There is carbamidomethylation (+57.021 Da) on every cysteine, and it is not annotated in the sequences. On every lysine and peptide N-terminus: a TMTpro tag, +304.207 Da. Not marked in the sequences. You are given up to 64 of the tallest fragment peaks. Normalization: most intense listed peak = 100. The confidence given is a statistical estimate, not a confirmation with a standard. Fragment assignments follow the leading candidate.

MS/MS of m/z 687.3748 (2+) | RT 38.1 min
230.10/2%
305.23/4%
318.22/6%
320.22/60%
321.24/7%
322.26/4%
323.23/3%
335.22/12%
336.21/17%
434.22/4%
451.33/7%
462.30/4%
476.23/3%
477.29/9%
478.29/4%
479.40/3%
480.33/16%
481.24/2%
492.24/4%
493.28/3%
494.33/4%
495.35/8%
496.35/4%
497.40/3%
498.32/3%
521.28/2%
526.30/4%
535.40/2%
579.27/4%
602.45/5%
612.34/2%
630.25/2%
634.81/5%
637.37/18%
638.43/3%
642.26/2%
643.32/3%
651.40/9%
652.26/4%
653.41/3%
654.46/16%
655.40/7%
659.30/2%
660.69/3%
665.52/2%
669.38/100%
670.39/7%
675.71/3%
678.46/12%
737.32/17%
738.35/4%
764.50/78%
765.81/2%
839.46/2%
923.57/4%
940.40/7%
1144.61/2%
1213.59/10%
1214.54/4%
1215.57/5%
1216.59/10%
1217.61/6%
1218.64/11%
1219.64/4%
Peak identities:
451.33 → y1
535.40 → b2
637.37 → y3
638.43 → y3 iso1
678.46 → prec-18^2+
737.32 → b4
738.35 → b4 iso1
839.46 → y5
940.40 → y6
Best hit: ETSDGEK
Estimated confidence: 90%
Mods: only the fixed ones | Formula: C45[13C]14H98N10[15N]4O22 | Monoisotopic mass: 1372.7331 Da | Share of listed intensity explained: 12% | Stretches of unproven order: S3-D4, G5-E6

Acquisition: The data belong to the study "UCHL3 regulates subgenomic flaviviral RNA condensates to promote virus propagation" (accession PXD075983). Source organism: Homo sapiens. Conditions of this sample: strain: HEK293; material: streptavidin pulldown of cell lysate; extract: biotinylated proteins (BASU proximity labelling, streptavidin enrichment); mixed conditions: ZIKV sfRNA-BoxB or control RNA motif, Zika virus or mock infection. Proteolysis: trypsin. Mass spectrometer Q Exactive HF, fragmentation CID. Low-resolution MS/MS; allow 0.5 m/z on fragment masses.